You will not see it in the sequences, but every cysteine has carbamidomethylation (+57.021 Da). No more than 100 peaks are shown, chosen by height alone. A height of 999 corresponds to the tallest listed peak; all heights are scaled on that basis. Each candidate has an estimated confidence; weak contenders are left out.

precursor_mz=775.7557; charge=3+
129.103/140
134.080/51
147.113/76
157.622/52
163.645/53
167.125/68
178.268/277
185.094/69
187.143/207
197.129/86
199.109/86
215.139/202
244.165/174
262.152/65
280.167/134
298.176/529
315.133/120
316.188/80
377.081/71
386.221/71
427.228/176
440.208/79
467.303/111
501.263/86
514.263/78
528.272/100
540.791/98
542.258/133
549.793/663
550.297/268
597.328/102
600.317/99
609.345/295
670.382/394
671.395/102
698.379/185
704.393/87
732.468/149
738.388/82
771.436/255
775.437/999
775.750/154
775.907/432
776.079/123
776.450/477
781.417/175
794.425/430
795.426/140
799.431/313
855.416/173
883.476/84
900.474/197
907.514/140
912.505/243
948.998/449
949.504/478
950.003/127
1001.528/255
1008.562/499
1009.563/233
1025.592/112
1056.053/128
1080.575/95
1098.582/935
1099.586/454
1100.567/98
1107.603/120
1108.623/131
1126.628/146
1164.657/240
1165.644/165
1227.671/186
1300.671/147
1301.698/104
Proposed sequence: LTTLPEKEITTPTETPNSKPK
Reliability: near certain, 99%
PTMs: none; Theoretical neutral mass: 2324.2475 Da; Mass error: -1.0 ppm; Explained intensity: 58%; Backbone bonds with an ion: 13 of 20; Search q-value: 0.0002; Protein's organism: Mus musculus; Measured neutral mass: 2324.245 Da
Fragment assignments:
ion	m/z
y1-18	129.103
y1	147.113
a2	187.143
b2-18	197.129
TP internal	199.109
b2	215.139
y2	244.165
b3-18	298.176
b3	316.188
y7^2	386.221
PNSK internal	427.228
y9^2	501.263
y10-18^2	540.791
y10^2	549.793
y10^2 isotope	550.297
PEKEI internal	597.328
y11^2	600.317
y6	670.382
y13-18^2	698.379
b13-18^2	704.393
y7	771.436
y8	900.474
b8	912.505
y17^2	948.998
y17^2 isotope	949.504
y17^2 2nd isotope	950.003
y9	1001.528
b9-17	1008.562
b9-17 isotope	1009.563
b9	1025.592
y19^2	1056.053
y10-18	1080.575
y10	1098.582
y10 isotope	1099.586
b10-18	1108.623
b10	1126.628
b11	1227.671
y12	1300.671

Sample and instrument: The sample was taken from Mus musculus. Experimental condition: material: testis; time: adult; extract: 80S ribosome (monosome) proteins. Proteolysis was carried out with trypsin. MS2 spectra: HCD, acquired on Orbitrap Fusion Lumos.